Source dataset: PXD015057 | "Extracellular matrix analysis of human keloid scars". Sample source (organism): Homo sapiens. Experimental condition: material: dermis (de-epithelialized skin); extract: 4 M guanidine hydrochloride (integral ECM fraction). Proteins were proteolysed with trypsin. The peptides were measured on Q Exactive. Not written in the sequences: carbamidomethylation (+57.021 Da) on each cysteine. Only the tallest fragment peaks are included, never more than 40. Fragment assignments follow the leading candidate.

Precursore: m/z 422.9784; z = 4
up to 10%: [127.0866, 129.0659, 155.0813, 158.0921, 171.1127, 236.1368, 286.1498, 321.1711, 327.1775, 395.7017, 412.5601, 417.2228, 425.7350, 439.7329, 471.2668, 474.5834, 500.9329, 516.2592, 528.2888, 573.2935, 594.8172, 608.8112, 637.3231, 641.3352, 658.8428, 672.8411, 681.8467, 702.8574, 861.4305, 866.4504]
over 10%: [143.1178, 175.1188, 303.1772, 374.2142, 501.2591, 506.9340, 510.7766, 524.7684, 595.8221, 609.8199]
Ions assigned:
m/z 175.1188: y1
m/z 303.1772: y3
m/z 374.2142: y4
m/z 471.2668: y5
m/z 236.1368: y5++
m/z 528.2888: y6
m/z 641.3352: y7
m/z 321.1711: y7++
m/z 866.4504: y10
m/z 412.5601: y13+++
m/z 474.5834: y15+++
m/z 506.9340: y16+++
m/z 171.1127: b2
m/z 609.8199: b13++
m/z 158.0921: y1-NH3
m/z 286.1498: y3-NH3
m/z 702.8574: y15-NH3++
m/z 143.1178: a2
m/z 127.0866: internal PG-CO
m/z 129.0659: internal GA
m/z 155.0813: internal PG
Candidate peptides:
- GLPGERGRPGAP(+15.99)GPAGAR (0.90)
Modified residues: oxidation on P12; Molecular formula: C70H117N27O22; Monoisotopic mass: 1687.8866 Da; Intensity explained: 70%; Bonds covered: 10 of 17; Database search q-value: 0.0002; Stretches of unproven order: G1-L2, G4-E5, R6-R8, P9-A11, G16-A17